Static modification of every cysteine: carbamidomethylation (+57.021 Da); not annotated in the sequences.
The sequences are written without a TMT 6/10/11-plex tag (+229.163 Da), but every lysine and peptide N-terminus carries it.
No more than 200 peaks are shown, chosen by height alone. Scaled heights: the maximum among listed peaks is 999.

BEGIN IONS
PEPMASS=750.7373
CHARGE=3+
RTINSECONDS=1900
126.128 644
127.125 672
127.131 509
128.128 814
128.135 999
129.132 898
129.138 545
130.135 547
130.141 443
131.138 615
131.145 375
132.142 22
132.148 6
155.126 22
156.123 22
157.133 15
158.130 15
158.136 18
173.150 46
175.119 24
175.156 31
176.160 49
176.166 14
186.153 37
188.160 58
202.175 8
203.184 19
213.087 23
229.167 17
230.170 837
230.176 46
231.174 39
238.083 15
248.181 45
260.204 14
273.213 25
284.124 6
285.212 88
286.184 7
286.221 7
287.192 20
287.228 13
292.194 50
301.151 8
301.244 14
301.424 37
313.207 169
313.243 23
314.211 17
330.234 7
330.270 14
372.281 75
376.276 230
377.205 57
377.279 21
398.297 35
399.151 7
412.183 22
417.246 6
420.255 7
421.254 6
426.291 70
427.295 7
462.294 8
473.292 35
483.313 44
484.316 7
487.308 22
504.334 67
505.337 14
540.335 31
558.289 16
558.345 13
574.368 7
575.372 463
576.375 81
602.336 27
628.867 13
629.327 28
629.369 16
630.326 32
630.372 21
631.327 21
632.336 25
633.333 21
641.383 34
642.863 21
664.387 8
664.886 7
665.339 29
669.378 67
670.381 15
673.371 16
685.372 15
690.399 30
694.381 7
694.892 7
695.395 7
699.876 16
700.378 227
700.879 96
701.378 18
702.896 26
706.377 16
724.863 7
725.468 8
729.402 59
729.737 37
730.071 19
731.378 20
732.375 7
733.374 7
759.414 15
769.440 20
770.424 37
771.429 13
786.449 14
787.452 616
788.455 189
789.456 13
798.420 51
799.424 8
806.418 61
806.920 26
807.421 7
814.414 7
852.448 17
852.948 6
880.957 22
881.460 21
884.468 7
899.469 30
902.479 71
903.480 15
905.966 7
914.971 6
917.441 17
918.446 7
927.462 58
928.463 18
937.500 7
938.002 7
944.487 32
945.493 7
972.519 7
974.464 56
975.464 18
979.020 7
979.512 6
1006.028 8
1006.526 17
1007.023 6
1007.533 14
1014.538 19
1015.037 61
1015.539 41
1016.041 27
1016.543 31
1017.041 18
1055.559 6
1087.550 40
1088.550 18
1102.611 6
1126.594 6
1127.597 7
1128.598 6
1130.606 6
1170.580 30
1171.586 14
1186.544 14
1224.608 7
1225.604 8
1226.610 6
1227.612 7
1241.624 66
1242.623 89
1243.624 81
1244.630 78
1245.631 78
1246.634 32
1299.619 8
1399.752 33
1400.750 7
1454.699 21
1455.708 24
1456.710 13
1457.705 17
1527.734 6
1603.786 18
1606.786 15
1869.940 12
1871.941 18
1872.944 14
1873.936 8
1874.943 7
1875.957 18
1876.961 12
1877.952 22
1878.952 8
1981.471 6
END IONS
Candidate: M(ox)LGGEEEKDPDAQK
How sure: confident
Bonds covered: 12 of 13; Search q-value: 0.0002; Precursor neutral mass: 2249.190 Da
Annotation: y1 at 376.276; y2 at 504.334; y3 at 575.372; y4 at 690.399; y5 at 787.452; y6 at 902.479; y7^2 at 630.372; y8^2 at 694.892; y9^2 at 759.414; y11^2 at 852.448; y12^2 at 880.957; y13^2 at 937.500; b1 at 377.205; y2-17 at 487.308; y3-17 at 558.345; y4-17 at 673.371; y5-18 at 769.440; y5-17 at 770.424; y6-18 at 884.468; b2-64 at 426.291; b3-64 at 483.313; b4-64 at 540.335; b5-64 at 669.378; b6-64 at 798.420; b7-64 at 927.462; b9-64 at 1399.752; a2 at 462.294; p-64^3 at 729.402; internal PDA at 284.124; internal DPDA at 399.151; internal PDAQ at 412.183; internal EKD at 602.336; internal KDPD at 685.372; internal EEKD at 731.378; whole tag at 230.170; reporter ion at 126.128; reporter ion at 127.125; reporter ion at 127.131; reporter ion at 128.128; reporter ion at 128.135; reporter ion at 129.132; reporter ion at 129.138; reporter ion at 130.135; reporter ion at 130.141; reporter ion at 131.138; reporter ion at 131.145; reporter ion iso1 at 132.142; reporter ion iso1 at 132.148; whole tag iso1 at 231.174; y1 iso1 at 377.279; b2-64 iso1 at 427.295; b3-64 iso1 at 484.316; y2 iso1 at 505.337; y3 iso1 at 576.375; b5-64 iso1 at 670.381; y8^2 iso1 at 695.395; p-64^3 iso1 at 729.737; p-64^3 iso2 at 730.071; internal EEKD iso1 at 732.375; internal EEKD iso2 at 733.374; y5-17 iso1 at 771.429; y5 iso1 at 788.455; y5 iso2 at 789.456; b6-64 iso1 at 799.424; y11^2 iso1 at 852.948; y12^2 iso1 at 881.460; y6 iso1 at 903.480; b7-64 iso1 at 928.463; y13^2 iso1 at 938.002; b9-64 iso1 at 1400.750

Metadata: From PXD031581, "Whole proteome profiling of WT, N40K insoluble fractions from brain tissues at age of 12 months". The sample was taken from Mus musculus. The sample: run type: fraction series; material: hippocampus; time: 12 months of age; extract: RIPA-insoluble fraction (8 M urea, 2% SDS); tmt mix: wild type and N40K transgenic; fraction: 35. Proteolytic enzyme: trypsin. Fragmentation was carried out by HCD, with Q Exactive HF as the instrument.